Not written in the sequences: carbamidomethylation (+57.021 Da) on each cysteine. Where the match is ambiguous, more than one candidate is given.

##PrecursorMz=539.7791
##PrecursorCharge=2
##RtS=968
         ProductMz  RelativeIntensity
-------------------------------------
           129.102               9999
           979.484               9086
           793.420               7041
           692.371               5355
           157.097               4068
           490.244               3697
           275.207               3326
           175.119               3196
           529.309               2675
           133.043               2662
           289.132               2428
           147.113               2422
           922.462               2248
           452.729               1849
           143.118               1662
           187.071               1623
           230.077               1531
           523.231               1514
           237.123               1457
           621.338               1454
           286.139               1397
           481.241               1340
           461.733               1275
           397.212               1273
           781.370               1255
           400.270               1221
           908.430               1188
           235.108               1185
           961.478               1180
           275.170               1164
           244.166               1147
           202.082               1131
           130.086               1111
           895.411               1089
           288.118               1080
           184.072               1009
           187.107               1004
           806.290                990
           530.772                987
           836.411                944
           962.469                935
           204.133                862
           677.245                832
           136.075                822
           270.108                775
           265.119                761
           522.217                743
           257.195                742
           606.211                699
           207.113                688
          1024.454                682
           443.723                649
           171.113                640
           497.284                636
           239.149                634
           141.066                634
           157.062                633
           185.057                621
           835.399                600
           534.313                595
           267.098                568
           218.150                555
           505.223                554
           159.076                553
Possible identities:
1. VGETYERPK: 0.99
Mods: none
Chemical formula: C47H75N13O16
Matched intensity: 62%
Bond coverage: 8 of 8
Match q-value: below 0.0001
Precursor neutral mass: 1077.544 Da
Fragment matches: a2+ 129.102, y1-NH3+ 130.086, immonium Y 136.075, y1+ 147.113, b2+ 157.097, int. GE-CO 159.076, int. GE 187.071, int. TY-CO 237.123, y2+ 244.166, int. TY 265.119, int. GET-H2O 270.108, b3+ 286.139, int. GET 288.118, y6++ 397.212, y3+ 400.270, y7-H2O++ 452.729, y7++ 461.733, y8-H2O++ 481.241, y8++ 490.244, y4+ 529.309, p-H2O++ 530.772, y5+ 692.371, y6+ 793.420, b7+ 835.399, y7+ 922.462, y8-H2O+ 961.478, y8+ 979.484

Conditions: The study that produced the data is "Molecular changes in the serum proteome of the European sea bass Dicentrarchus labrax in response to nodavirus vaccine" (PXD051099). The sample comes from Dicentrarchus labrax. Proteins were subjected to digestion with trypsin. Instrument of acquisition: Orbitrap Exploris 480.